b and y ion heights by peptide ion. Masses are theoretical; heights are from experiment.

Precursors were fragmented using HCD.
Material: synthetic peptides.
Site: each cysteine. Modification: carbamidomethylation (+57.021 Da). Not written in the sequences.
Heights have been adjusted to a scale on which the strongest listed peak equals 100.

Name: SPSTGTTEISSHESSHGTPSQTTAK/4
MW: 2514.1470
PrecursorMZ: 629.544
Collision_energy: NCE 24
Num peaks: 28
147.11 4 y1
185.09 75 b2
272.12 15 b3
366.70 25 y7^2+
373.17 7 b4
430.19 5 b5
518.91 7 y15^3+
542.57 14 b16^3+
547.92 6 y16^3+
561.58 9 b17^3+
585.61 23 y17^3+
595.26 45 b18^3+
601.29 5 y12^2+
662.31 9 y19^3+
695.99 19 y20^3+
715.00 70 y21^3+
732.39 41 y7
748.68 38 y22^3+
761.33 12 b8
777.69 100 y23^3+
777.86 13 y15^2+
810.05 5 y24^3+
813.36 6 b16^2+
821.38 22 y16^2+
877.92 7 y17^2+
890.46 11 y9
892.39 10 b18^2+
992.96 7 y19^2+

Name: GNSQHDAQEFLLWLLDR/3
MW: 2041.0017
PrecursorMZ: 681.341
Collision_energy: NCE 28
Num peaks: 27
172.07 1 b2
175.12 12 y1
290.15 14 y2
351.70 4 y5^2+
403.23 34 y3
408.24 5 y6^2+
419.68 2 b8^2+
484.20 17 b9^2+
516.31 51 y4
524.22 1 b5
557.73 31 b10^2+
614.27 24 b11^2+
670.82 8 b12^2+
702.39 100 y11^2+
702.39 100 y5
710.29 2 b7
763.85 7 b13^2+
815.48 55 y6
820.40 1 b14^2+
838.34 7 b8
928.56 17 y7
967.39 20 b9
1075.63 6 y8
1114.45 16 b10
1204.67 1 y9
1227.54 13 b11
1340.62 10 b12

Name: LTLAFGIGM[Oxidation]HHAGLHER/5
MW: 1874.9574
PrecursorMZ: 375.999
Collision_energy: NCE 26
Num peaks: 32
175.12 15 y1
215.14 32 b2
221.11 16 y3^2+
273.81 2 y7^3+
277.66 2 y4^2+
304.16 16 y2
306.17 5 y5^2+
319.50 24 y8^3+
328.22 15 b3
341.69 14 y6^2+
368.51 7 y9^3+
387.52 98 y10^3+
399.26 31 b4
410.21 43 y7^2+
425.21 22 y11^3+
441.22 26 y3
444.22 41 y12^3+
478.74 48 y8^2+
479.26 21 b14^3+
493.24 8 y13^3+
516.92 1 y14^3+
552.26 9 y9^2+
554.30 8 y4
580.77 100 y10^2+
611.33 35 y5
637.31 8 y11^2+
665.83 32 y12^2+
682.36 42 y6
739.36 1 y13^2+
774.88 1 y14^2+
819.42 26 y7
956.48 3 y8

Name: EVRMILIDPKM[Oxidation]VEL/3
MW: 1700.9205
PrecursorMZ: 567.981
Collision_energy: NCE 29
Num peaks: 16
132.10 98 y1
229.12 14 b2
315.18 6 b5^2+
366.70 17 y6^2+
428.26 6 b7^2+
516.26 8 b4
537.30 9 y9^2+
629.34 49 b5
671.86 17 b11^2+
721.40 25 b12^2+
732.40 39 y6
742.43 100 b6
785.92 17 b13^2+
855.51 36 b7
970.54 83 b8
1195.69 11 b10

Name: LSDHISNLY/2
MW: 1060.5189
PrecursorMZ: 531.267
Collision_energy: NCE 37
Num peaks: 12
182.08 100 y1
201.12 4 b2
295.17 15 y2
327.17 1 b6^2+
384.19 1 b7^2+
409.21 3 y3
453.21 92 b4
566.29 59 b5
653.33 26 b6
767.37 74 b7
880.45 16 b8
948.44 2 y8

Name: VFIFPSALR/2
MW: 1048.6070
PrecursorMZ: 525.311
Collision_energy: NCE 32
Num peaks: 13
175.12 6 y1
247.14 85 b2
272.17 17 y5^2+
288.20 1 y2
345.70 6 y6^2+
359.24 1 y3
360.23 17 b3
446.27 5 y4
507.30 1 b4
543.32 100 y5
690.39 69 y6
803.48 68 y7
950.55 7 y8

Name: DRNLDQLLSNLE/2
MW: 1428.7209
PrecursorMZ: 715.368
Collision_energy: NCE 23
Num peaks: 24
148.06 8 y1
261.14 37 y2
272.14 2 b2
371.68 1 b6^2+
375.19 11 y3
386.18 1 b3
428.22 7 b7^2+
462.22 29 y4
484.76 24 b8^2+
499.26 7 b4
528.28 10 b9^2+
575.30 14 y5
585.30 20 b10^2+
614.29 9 b5
641.84 100 b11^2+
688.39 6 y6
742.35 14 b6
816.45 2 y7
855.43 33 b7
931.47 1 y8
968.52 67 b8
1055.55 18 b9
1169.59 30 b10
1282.68 3 b11

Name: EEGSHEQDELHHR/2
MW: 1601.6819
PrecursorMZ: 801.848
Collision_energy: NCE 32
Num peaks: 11
175.12 100 y1
312.18 88 y2
449.24 59 y3
562.32 57 y4
600.78 92 y9^2+
644.29 23 y10^2+
672.81 72 y11^2+
691.36 79 y5
806.39 50 y6
934.45 81 y7
1063.49 100 y8

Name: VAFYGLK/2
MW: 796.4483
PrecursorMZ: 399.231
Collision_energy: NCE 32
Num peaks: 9
147.11 45 y1
171.11 56 b2
260.20 33 y2
314.18 2 y5^2+
317.22 100 y3
318.18 3 b3
480.28 84 y4
627.35 85 y5
698.39 90 y6

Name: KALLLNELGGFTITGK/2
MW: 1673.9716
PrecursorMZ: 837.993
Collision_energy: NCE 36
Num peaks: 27
147.11 24 y1
200.14 15 b2
204.13 55 y2
305.18 100 y3
313.22 39 b3
418.27 25 y4
426.31 48 b4
519.31 29 y5
539.39 24 b5
629.36 2 b12^2+
653.43 5 b6
666.38 8 y6
723.40 15 y7
780.43 42 y8
782.48 14 b7
893.51 31 y9
895.56 13 b8
952.58 7 b9
1009.60 16 b10
1022.55 15 y10
1136.59 30 y11
1156.67 10 b11
1249.68 22 y12
1257.72 10 b12
1362.76 10 y13
1475.85 2 y14
1546.88 1 y15